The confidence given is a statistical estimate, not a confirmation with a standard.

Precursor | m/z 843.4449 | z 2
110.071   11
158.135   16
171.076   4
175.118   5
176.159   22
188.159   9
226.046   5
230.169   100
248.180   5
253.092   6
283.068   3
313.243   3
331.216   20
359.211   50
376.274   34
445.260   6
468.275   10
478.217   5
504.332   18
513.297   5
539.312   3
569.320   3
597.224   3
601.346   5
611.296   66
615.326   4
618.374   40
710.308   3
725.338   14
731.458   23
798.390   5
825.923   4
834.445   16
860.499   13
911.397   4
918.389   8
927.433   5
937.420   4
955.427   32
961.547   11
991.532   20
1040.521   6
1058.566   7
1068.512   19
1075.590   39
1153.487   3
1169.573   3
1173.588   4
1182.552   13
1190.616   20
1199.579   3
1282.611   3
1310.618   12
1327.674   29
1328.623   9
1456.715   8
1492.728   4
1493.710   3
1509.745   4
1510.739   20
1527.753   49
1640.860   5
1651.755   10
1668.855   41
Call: (+229.16)-EHDNTEINQK(+229.16)
Confidence: 99%
PTMs: a TMT 6/10/11-plex tag on the N-terminus and a TMT 6/10/11-plex tag on K10
Theoretical neutral mass: 1684.8786 Da
Mass error: -2.0 ppm
Bond coverage: 9 of 9
Stretches of unproven order: none
Peak labels: 230.169 is tag ion; 611.296 is b(3); 359.211 is b(1); 618.374 is y(3); 1075.590 is y(7); 376.274 is y(1); 955.427 is b(6); 1327.674 is y(9); 731.458 is y(4); 331.216 is a(1); 1190.616 is y(8); 1068.512 is b(7); 504.332 is y(2); 834.445 is precursor-H2O^2; 725.338 is b(4); 1182.552 is b(8); 860.499 is y(5); 1310.618 is b(9); 110.071 is imm(H); 961.547 is y(6); 468.275 is a(2); 1058.566 is y(7)-NH3; 1040.521 is a(7); 253.092 is int HD; 927.433 is a(6); 601.346 is y(3)-NH3; 478.217 is b(6)^2; 1173.588 is y(8)-NH3; 937.420 is b(6)-H2O; 1282.611 is a(9)

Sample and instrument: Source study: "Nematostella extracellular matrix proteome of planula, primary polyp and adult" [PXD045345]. Taxonomy: Nematostella vectensis. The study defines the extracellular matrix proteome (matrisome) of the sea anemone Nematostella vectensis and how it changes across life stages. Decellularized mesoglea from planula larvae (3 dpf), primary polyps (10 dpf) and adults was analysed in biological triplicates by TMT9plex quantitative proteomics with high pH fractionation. Conditions of this sample: material: decellularized mesoglea (extracellular matrix). Cleaved with trypsin. MS instrument: Q Exactive.